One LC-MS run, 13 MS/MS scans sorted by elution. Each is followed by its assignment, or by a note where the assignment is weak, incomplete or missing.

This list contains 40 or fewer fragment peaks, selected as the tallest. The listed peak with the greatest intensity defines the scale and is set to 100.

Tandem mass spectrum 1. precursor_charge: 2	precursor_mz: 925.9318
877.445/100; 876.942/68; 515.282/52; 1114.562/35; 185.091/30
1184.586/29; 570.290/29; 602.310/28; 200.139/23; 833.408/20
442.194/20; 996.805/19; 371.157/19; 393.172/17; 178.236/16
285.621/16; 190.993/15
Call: SPGEAKS(ph)PSEAKSPAEAK
Confidence: 0.85
PTMs: phosphorylation on S7
Share of listed intensity explained: 75%
Bonds covered: 7 of 17
Protein: Neurofilament heavy polypeptide (Nefh, P19246)
Marked peaks: 185.091 b2, 200.139 y2-H2O, 371.157 b4, 442.194 b5, 515.282 y5, 570.290 b6, 602.310 y6, 876.942 prec-H3PO4^2, 877.445 prec-H3PO4^2+i, 1114.562 y11

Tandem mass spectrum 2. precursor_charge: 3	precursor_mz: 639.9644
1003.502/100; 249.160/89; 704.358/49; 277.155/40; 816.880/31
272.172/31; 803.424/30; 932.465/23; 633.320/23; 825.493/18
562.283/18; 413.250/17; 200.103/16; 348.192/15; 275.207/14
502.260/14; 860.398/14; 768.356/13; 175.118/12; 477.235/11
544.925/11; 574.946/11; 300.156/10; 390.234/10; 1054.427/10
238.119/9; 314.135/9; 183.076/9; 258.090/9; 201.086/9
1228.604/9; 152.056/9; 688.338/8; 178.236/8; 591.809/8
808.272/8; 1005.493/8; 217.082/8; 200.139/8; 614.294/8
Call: AQSPC(cam)FGDDDPAKKEPR
Confidence: 0.90
PTMs: carbamidomethylation on C5
Share of listed intensity explained: 15%
Bonds covered: 5 of 16
Protein: Secernin-1 (Scrn1, Q9CZC8)
Protein positions: 320-336
Marked peaks: 175.118 y1, 183.076 b2-NH3, 200.103 b2, 272.172 y2, 413.250 y7^2, 614.294 y11^2, 825.493 y7
Looks chimeric with: YLAEVAAGDDKK (2+), giving 275.207 y2, 277.155 b2, 348.192 b3, 390.234 y3, 477.235 b4, 562.283 y5, 633.320 y6, 704.358 y7, 803.424 y8, 932.465 y9, 1003.502 y10

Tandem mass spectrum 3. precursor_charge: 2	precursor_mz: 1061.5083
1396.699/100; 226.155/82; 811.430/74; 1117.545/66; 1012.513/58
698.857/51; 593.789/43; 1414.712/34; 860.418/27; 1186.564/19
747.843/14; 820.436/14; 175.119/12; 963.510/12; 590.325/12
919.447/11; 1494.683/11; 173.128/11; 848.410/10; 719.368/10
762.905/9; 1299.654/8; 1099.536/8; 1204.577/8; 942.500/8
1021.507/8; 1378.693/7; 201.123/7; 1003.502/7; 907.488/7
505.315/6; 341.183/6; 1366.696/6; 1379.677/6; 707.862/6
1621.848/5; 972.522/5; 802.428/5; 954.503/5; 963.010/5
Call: SLSDPKPLS(ph)PTAEESAKER
Confidence: 0.99
PTMs: phosphorylation on S9
Share of listed intensity explained: 82%
Bonds covered: 9 of 18
Protein: Protein bassoon (Bsn, O88737)
Protein positions: 2858-2876
Marked peaks: 173.128 a2, 175.119 y1, 201.123 b2, 226.155 int. PK, 341.183 int. DPK, 590.325 y5, 593.789 y11-H3PO4^2, 698.857 y13-H3PO4^2, 719.368 y6, 747.843 y13^2, 762.905 y14-H3PO4^2, 811.430 y15-H3PO4^2, 848.410 y7, 860.418 y15^2, 907.488 b9-H3PO4, 919.447 y8, 1012.513 prec-H3PO4^2, 1099.536 y10-H2O, 1117.545 y10, 1186.564 y11-H3PO4, 1299.654 y12-H3PO4, 1396.699 y13-H3PO4, 1494.683 y13, 1621.848 y15-H3PO4

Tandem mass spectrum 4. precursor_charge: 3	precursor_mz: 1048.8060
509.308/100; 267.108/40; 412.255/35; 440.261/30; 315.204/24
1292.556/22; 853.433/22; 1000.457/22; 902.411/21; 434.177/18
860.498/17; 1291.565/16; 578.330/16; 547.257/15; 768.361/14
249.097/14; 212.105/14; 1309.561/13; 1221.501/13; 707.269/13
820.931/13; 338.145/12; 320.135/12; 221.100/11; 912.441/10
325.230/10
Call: EHANIDAQSGSQAPNPSTTIS(ph)PGKS(ph)PPPAK
Confidence: 0.55
Close rivals: EHANIDAQSGSQAPNPS(ph)TTISPGKS(ph)PPPAK, probability 0.10; EHANIDAQSGSQAPNPSTT(ph)ISPGKS(ph)PPPAK, probability 0.10; EHANIDAQSGSQAPNPST(ph)TISPGKS(ph)PPPAK, probability 0.05
These differ only in where the modification sits.
Protein: NAD-dependent protein deacetylase sirtuin-2 (Sirt2, Q8VDQ8)
Protein positions: 348-377
Marked peaks (top candidate): 212.105 int. PN, 249.097 b2-H2O, 267.108 b2, 315.204 y3, 320.135 b3-H2O, 338.145 b3, 412.255 y4, 434.177 b4-H2O, 509.308 y5, 547.257 b5-H2O, 578.330 y6-H3PO4, 860.498 y9-H3PO4, 1221.501 b12-NH3, 1291.565 b13-H2O, 1292.556 b13-NH3

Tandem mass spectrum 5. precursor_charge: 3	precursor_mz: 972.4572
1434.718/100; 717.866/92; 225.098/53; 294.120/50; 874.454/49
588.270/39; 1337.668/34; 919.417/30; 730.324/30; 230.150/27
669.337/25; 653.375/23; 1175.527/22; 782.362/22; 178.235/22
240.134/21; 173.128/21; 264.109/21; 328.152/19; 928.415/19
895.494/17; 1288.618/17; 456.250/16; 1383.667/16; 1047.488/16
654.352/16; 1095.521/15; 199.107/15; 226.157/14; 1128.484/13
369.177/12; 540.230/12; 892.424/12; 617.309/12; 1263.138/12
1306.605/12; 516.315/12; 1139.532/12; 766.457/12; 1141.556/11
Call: SHS(ph)PTHTPTPETKPPTEDELHQQIK
Confidence: 0.70
Close rivals: SHSPTHT(ph)PTPETKPPTEDELHQQIK, probability 0.10
These differ only in where the modification sits.
Marked peaks (top candidate): 199.107 int. PT, 225.098 b2, 226.157 int. KP, 230.150 int. TK, 294.120 b3-H3PO4, 328.152 int. TPE, 516.315 y4, 540.230 int. PPTED, 653.375 y5, 669.337 y11^2, 717.866 y12^2, 730.324 b7-H3PO4, 766.457 y6, 895.494 y7, 928.415 b9-H3PO4, 1337.668 y11, 1383.667 b13-H3PO4, 1434.718 y12

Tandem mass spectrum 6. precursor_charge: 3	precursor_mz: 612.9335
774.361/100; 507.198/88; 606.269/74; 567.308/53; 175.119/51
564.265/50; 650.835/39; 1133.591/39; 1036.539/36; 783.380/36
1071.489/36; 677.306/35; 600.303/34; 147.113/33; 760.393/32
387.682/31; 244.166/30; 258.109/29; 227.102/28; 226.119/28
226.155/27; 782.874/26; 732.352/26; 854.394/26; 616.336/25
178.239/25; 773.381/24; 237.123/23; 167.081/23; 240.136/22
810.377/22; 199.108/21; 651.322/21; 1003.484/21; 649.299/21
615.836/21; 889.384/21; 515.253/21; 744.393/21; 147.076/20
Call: SSTYTKLS(ph)DPAVC(cam)GDR
Confidence: 0.98
PTMs: phosphorylation on S8 and carbamidomethylation on C13
Share of listed intensity explained: 45%
Bonds covered: 6 of 15
Protein: Syntaphilin (Snph, Q80U23)
Protein positions: 212-227
Marked peaks: 147.076 a2, 175.119 y1, 258.109 b3-H2O, 387.682 y7^2, 507.198 y4, 600.303 y11-H3PO4^2, 606.269 y5, 677.306 y6, 732.352 y13-H3PO4^2, 774.361 y7, 782.874 y14-H3PO4^2, 783.380 y14-H3PO4^2+i, 889.384 y8, 1071.489 y10-H3PO4

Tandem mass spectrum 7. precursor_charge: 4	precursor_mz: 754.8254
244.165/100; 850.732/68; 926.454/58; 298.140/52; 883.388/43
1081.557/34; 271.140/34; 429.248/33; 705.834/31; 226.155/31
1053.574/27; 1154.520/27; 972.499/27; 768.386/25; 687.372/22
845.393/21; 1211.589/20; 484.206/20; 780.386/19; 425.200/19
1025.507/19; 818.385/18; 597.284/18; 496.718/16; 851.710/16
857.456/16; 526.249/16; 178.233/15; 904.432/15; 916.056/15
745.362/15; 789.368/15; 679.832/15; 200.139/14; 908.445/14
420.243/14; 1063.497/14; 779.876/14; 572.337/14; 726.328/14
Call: AAQPPTETAES(ph)S(ph)QAEEEKDAVDEAKPK
Confidence: 0.20
Close rivals: AAQPPT(ph)ETAES(ph)SQAEEEKDAVDEAKPK, probability 0.20; AAQPPTET(ph)AES(ph)SQAEEEKDAVDEAKPK, probability 0.15; AAQPPT(ph)ETAESS(ph)QAEEEKDAVDEAKPK, probability 0.15
These differ only in where the modification sits.
Marked peaks (top candidate): 226.155 y2-H2O, 244.165 y2, 271.140 b3, 425.200 int. PPTE, 429.248 y8^2, 526.249 int. PPTET, 572.337 y5, 597.284 int. PPTETA, 679.832 y12^2, 687.372 y6, 779.876 y14^2, 916.056 y24^3, 972.499 y9

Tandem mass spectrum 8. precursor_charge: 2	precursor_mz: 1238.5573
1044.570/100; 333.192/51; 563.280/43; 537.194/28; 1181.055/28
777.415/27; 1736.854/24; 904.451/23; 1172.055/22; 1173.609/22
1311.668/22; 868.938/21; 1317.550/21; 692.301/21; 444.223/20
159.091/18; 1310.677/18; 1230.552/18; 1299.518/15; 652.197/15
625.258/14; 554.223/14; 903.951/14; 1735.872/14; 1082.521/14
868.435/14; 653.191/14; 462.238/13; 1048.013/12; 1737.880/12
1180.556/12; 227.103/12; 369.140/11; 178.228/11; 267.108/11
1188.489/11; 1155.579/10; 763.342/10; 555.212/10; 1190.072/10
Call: QS(ph)STADAPEAQHEPGITITEWK
Confidence: 0.35
Close rivals: QSS(ph)TADAPEAQHEPGITITEWK, probability 0.30; QSST(ph)ADAPEAQHEPGITITEWK, probability 0.25
These differ only in where the modification sits.
Protein: Phosphorylase b kinase regulatory subunit beta (Phkb, Q7TSH2)
Protein positions: 691-712
Marked peaks (top candidate): 159.091 imm(W), 227.103 int. PE, 267.108 int. HE, 333.192 y2, 444.223 y3-H2O, 462.238 y3, 563.280 y4, 652.197 b6-H2O, 653.191 b6-NH3, 692.301 int. PEAQHE, 777.415 y6, 868.435 y15^2, 868.938 y15^2+i, 903.951 y16^2, 904.451 y16^2+i, 1044.570 y9, 1082.521 y20-NH3^2, 1173.609 y10, 1310.677 y11, 1735.872 y15

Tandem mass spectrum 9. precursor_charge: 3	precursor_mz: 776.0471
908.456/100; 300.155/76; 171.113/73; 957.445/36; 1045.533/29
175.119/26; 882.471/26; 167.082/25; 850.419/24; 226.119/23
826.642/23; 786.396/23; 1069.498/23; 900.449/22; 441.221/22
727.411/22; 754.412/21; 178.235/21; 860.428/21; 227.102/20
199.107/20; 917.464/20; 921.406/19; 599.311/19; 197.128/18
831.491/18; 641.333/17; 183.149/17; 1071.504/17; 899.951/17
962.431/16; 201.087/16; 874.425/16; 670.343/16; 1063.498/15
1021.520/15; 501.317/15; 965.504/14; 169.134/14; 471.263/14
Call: VAEIPFNS(ph)TNKYQLSIHER
Confidence: 0.65
Close rivals: VAEIPFNST(ph)NKYQLSIHER, probability 0.35
These differ only in where the modification sits.
Protein: Sodium/potassium-transporting ATPase subunit alpha-2 (Atp1a2, Q6PIE5)
Protein positions: 475-493
Marked peaks (top candidate): 171.113 b2, 175.119 y1, 201.087 int. AE, 300.155 b3, 441.221 y3, 641.333 y5, 754.412 y6, 786.396 y13-H3PO4^2, 882.471 y7, 908.456 y15-H3PO4^2, 957.445 y15^2, 1045.533 y8, 1069.498 y17-H2O^2

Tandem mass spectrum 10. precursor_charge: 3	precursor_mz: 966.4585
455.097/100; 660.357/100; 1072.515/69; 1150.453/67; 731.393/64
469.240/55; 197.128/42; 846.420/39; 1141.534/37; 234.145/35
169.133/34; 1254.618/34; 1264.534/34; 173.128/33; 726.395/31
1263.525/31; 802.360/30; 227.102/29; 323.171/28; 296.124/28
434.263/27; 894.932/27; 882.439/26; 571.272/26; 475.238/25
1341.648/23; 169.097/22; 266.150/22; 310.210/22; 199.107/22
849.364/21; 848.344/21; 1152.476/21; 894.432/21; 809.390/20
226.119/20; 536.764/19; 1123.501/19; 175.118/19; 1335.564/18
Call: SLGTGAPVIESPYGESIS(ph)PEDAPESISK
Confidence: 0.90
PTMs: phosphorylation on S18
Share of listed intensity explained: 54%
Bonds covered: 6 of 27
Protein: Cleavage stimulation factor subunit 2 (Cstf2, Q8BIQ5)
Protein positions: 103-130
Marked peaks: 169.097 int. AP, 169.133 int. PV-CO, 173.128 a2, 197.128 int. PV, 199.107 int. PE-CO, 226.119 int. GAP, 227.102 int. PE, 234.145 y2, 310.210 int. PVI, 434.263 y4, 469.240 b6-H2O, 536.764 y10^2, 571.272 y11-H3PO4^2, 660.357 y6, 731.393 y7, 846.420 y8, 1072.515 y10, 1141.534 y11-H3PO4, 1335.564 y12-NH3, 1341.648 y13-H3PO4

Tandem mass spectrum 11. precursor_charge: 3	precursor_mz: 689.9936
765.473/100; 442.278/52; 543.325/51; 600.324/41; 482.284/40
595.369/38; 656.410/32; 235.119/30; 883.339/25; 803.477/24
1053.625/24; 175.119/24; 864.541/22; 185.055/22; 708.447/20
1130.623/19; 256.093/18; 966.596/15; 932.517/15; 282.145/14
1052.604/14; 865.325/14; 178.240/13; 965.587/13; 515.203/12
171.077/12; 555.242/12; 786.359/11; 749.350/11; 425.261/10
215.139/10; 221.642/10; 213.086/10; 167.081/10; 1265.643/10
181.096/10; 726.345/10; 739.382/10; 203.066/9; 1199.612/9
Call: DSAPTTPTS(ph)PTEFLTPGLR
Confidence: 0.85
Close rivals: DSAPTT(ph)PTSPTEFLTPGLR, probability 0.05
These differ only in where the modification sits.
PTMs: phosphorylation on S9
Share of listed intensity explained: 39%
Bonds covered: 8 of 18
Protein: Sacsin (Sacs, Q9JLC8)
Protein positions: 4258-4276
Marked peaks (top candidate): 175.119 y1, 185.055 b2-H2O, 203.066 b2, 221.642 y4^2, 256.093 b3-H2O, 442.278 y4, 543.325 y5, 555.242 b6-H2O, 600.324 y11-H3PO4^2, 656.410 y6, 803.477 y7, 932.517 y8, 1130.623 y10

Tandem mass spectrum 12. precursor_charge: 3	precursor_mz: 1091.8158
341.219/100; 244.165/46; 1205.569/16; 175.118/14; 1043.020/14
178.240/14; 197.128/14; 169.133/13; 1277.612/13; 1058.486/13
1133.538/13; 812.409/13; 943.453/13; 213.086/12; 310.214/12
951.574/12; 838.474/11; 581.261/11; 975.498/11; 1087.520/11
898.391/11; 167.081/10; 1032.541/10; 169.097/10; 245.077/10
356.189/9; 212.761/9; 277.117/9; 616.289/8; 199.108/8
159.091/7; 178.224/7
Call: KSAPVLNQIFEEGES(ph)DDEFDMDENLPPK
Confidence: 0.90
PTMs: phosphorylation on S15
Share of listed intensity explained: 62%
Bonds covered: 8 of 27
Protein: SNF-related serine/threonine-protein kinase (Snrk, Q8VDU5)
Protein positions: 481-508
Marked peaks: 169.097 int. AP, 169.133 int. PV-CO, 197.128 int. PV, 199.108 b2-NH3, 244.165 y2, 245.077 int. DE, 277.117 int. FE, 310.214 int. PVL, 341.219 y3, 812.409 y7, 838.474 b8, 943.453 y8, 951.574 b9, 1058.486 y9, 1205.569 y10

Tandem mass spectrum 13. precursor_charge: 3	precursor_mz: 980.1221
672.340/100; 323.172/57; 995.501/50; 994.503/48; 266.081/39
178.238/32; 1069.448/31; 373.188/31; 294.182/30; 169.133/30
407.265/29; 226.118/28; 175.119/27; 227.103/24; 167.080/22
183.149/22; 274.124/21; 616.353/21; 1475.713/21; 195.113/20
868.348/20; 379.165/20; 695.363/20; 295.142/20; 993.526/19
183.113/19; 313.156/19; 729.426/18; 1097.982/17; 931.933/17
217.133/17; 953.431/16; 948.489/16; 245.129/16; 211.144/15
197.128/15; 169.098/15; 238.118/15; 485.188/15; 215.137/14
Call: RS(ph)SAGSLESNVEFQPFQPPQPPVLC(cam)S
Confidence: 0.30
Close rivals: RSSAGS(ph)LESNVEFQPFQPPQPPVLC(cam)S, probability 0.25; RSS(ph)AGSLESNVEFQPFQPPQPPVLC(cam)S, probability 0.25; RSSAGSLES(ph)NVEFQPFQPPQPPVLC(cam)S, probability 0.10
These differ only in where the modification sits.
Protein: IQ motif and SEC7 domain-containing protein 1 (Iqsec1, Q8R0S2)
Protein positions: 936-961
Marked peaks (top candidate): 266.081 y2, 294.182 int. PPV, 323.172 int. QPP, 373.188 int. FQP, 379.165 y3, 407.265 int. PPVL, 672.340 y6, 994.503 y9, 995.501 y9+i

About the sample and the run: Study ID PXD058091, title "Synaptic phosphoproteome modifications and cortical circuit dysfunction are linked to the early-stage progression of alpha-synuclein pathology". The sample is from Mus musculus. Conditions of this sample: strain: C57; material: sensorimotor cortex homogenate; treatment: alpha-synuclein preformed fibrils; time: 3 months post-injection; extract: phosphopeptide enrichment (PolyMAC). The proteins had been digested by trypsin. The measurements used Orbitrap Fusion Lumos as the mass spectrometer and HCD for fragmentation.